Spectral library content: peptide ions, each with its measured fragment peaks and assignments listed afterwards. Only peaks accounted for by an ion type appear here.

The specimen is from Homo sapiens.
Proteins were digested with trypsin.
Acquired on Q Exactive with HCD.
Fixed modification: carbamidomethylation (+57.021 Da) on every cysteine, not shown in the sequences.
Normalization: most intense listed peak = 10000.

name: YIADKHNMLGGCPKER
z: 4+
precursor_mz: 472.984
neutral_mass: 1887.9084
mz: [133.043, 136.076, 143.118, 158.093, 171.113, 175.119, 226.155, 249.160, 252.110, 258.144, 265.158, 277.155, 345.174, 402.193, 433.541, 433.875, 458.737, 476.238, 524.264, 529.312, 538.258, 538.597, 641.304, 649.807, 672.306, 689.342, 746.358, 803.388, 916.476, 1161.556]
intensity: [862, 10000, 4792, 294, 1605, 4705, 764, 4495, 903, 323, 940, 721, 335, 922, 273, 329, 1147, 1019, 301, 3848, 1272, 1628, 283, 1262, 384, 969, 840, 4236, 1332, 344]
ann: ["immonium C(cam)", "immonium Y", "LG-CO internal", "y(1)-NH3", "LG internal", "y(1)", "PK internal", "a(2)", "HN internal", "KE internal", "y(4)^2", "b(2)", "y(5)^2", "y(7)^2", "y(11)^3", "y(11)^3 13C", "y(8)^2", "y(12)^3", "y(9)^2", "y(4)", "y(14)^3", "y(14)^3 13C", "y(11)-NH3^2", "y(11)^2", "y(5)-NH3", "y(5)", "y(6)", "y(7)", "y(8)", "y(10)"]
Match probability: 98%